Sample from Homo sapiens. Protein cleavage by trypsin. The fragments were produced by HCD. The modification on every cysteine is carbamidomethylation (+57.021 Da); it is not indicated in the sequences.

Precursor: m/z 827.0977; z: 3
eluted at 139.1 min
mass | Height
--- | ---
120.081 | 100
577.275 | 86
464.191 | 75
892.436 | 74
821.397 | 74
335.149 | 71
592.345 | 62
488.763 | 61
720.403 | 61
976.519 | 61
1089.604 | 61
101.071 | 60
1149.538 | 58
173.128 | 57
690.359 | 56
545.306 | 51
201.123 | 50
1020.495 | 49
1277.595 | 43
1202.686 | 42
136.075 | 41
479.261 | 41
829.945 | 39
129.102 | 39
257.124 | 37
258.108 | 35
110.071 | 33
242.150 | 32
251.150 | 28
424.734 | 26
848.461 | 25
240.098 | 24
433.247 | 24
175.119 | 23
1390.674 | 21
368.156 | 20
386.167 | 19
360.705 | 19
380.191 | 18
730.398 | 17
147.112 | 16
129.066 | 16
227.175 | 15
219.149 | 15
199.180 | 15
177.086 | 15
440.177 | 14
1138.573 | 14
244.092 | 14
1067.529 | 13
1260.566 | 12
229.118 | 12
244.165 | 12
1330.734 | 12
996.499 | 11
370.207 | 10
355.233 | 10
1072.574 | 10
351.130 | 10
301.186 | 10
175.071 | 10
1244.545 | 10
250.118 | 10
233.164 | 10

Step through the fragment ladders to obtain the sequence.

From precursor m/z 827.0977 and charge 3+, the neutral mass comes to 2478.271 Da.

y ladder as read from the C-terminus, with water plus a proton (19.018) as the base:
y1 175.119: +156.101 = R
y2 335.149: +160.030 = C(+57.02)
y3 464.191: +129.042 = E
y4 577.275: +113.084 = L/I
y5 690.359: +113.084 = L/I
y6 821.397: +131.038 = M
y7 892.436: +71.039 = A
y8 1020.495: +128.059 = Q
y9 1149.538: +129.043 = E
y10 1277.595: +128.057 = Q
y11 1390.674: +113.079 = L/I
What is left from the last y ion to MH+: 1088.60 = a gap, not read here

b ladder as read from the N-terminus, with a proton (1.007) as the base:
b2 251.150: +250.143 = possibly H + L/I (order not shown)
b3 380.191: +129.041 = E
b4 479.261: +99.070 = V
b5 592.345: +113.084 = L/I
b6 720.403: +128.058 = Q
b7 848.461: +128.058 = Q
b8 976.519: +128.058 = Q
b9 1089.604: +113.085 = L/I
b10 1202.686: +113.082 = L/I
b11 1330.734: +128.048 = Q

Result: [gap 250.143]EVLQQQLLQEQAMLLECR, incomplete where a mass is shown. Mass does not tell L from I, so L stands for either.

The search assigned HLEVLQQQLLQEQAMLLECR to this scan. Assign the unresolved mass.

HL weighs 250.143, for the gap of 250.143.
The peptide's calculated mass is 2478.272 Da.

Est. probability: 0.99
Peaks accounted for: 101.071 = Imm-Q, 110.071 = Imm-H, 175.119 = y1, 199.180 = int(LL-CO), 201.123 = int(EV-CO), 227.175 = int(LL), 229.118 = int(EV), 240.098 = int(QE-H2O), 242.150 = int(LQ), 251.150 = b2, 257.124 = int(QQ), 258.108 = int(QE), 335.149 = y2, 355.233 = int(QLL), 360.705 = b6++, 368.156 = int(QEQ-H2O), 370.207 = int(LQQ), 380.191 = b3, 386.167 = int(QEQ), 424.734 = b7++, 464.191 = y3, 479.261 = b4, 488.763 = b8++, 545.306 = b9++, 577.275 = y4, 592.345 = b5, 690.359 = y5, 720.403 = b6, 730.398 = b12++, 821.397 = y6, 829.945 = b14++, 848.461 = b7, 892.436 = y7, 976.519 = b8, 1020.495 = y8, 1072.574 = b9-NH3, 1089.604 = b9, 1149.538 = y9, 1202.686 = b10, 1260.566 = y10-NH3, 1277.595 = y10, 1330.734 = b11, 1390.674 = y11